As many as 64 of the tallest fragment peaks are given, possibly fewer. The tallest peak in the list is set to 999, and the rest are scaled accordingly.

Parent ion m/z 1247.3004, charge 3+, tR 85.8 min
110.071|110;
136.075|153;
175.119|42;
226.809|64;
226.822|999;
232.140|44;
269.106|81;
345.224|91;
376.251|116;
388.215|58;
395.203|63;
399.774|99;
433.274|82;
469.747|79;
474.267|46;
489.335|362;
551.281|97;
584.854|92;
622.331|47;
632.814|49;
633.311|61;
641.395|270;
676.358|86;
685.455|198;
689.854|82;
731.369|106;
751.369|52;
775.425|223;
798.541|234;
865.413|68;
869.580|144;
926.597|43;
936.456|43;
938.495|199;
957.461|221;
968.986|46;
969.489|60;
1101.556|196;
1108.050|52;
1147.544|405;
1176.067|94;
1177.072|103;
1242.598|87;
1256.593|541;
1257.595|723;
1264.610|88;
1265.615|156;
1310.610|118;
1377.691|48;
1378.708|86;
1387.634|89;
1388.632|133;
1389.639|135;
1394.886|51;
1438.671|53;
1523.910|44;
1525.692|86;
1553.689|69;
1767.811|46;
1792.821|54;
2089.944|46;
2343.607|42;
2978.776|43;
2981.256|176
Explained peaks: 175.119 [y(1)], 232.140 [y(2)], 395.203 [y(3)], 622.331 [y(5)], 751.369 [y(6)], 865.413 [y(7)], 936.456 [y(8)], 1147.544 [y(10)], 1310.610 [y(11)], 1438.671 [y(12)], 1553.689 [y(13)], 376.251 [b(1)], 489.335 [b(2)], 685.455 [b(4)], 798.541 [b(5)], 869.580 [b(6)], 926.597 [b(7)], 1523.910 [b(12)], 136.075 [imm. Y]
Shortlist:
1. [TMTpro]-AIPVIAGQNLIEQGTYDVDQYPNANELNYGR: 99%
Mods: a TMTpro tag on the N-terminus
Formula: C159[13C]7H256N42[15N]2O54
Monoisotopic mass: 3738.8814 Da
From protein: YkuD domain-containing protein (Bd1176, Q6MNR2)
Residues: 394-424
Taxon: Bdellovibrio bacteriovorus
Neutral mass: 3738.879 Da
Order taken from the database: P3-V4, Q8-E12, Q13-V18, P22-N23, L27-N28
Likely co-fragmented peptide: [TMTpro]-QENVYYYITTLNENYHMPAMPEGAEEGIR, 3+, precursor 1246.26. Ions: 345.224 [y(3)], 474.267 [y(4)], 676.358 [b(3)], 731.369 [y(7)], 775.425 [b(4)], 938.495 [b(5)], 957.461 [y(9)], 1101.556 [b(6)], 1256.593 [y(12)], 1264.610 [b(7)], 1377.691 [b(8)], 1387.634 [y(13)]

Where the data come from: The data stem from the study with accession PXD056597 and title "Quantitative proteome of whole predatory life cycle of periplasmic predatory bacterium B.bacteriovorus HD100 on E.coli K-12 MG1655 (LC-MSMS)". Material from Bdellovibrio bacteriovorus HD100 was analysed. Experimental condition: strain: HD100 and K-12 MG1655; material: cell pellet; genotype: wild type; medium: Ca/HEPES buffer. Proteolytic enzyme: trypsin. Run on Orbitrap Fusion Lumos.